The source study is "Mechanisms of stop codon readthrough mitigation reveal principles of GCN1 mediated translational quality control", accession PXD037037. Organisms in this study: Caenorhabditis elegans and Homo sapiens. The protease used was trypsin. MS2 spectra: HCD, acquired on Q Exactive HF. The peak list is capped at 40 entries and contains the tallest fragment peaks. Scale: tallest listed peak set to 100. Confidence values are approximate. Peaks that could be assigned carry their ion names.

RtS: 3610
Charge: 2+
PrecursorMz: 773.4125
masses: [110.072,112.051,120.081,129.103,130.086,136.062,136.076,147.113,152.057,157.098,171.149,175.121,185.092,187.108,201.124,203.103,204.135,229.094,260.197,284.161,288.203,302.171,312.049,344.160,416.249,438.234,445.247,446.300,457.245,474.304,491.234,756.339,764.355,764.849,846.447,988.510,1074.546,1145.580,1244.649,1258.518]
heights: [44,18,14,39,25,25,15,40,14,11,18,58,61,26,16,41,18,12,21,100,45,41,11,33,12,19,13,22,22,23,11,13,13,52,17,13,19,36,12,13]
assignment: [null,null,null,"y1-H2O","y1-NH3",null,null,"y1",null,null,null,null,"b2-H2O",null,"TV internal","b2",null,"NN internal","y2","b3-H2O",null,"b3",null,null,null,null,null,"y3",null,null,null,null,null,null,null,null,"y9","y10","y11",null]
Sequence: TTVVANNGDEVK[Carboxymethyl]IK
P(correct): 0.75
Alternatives: something else, probability 0.25
Precursor neutral mass: 1544.810 Da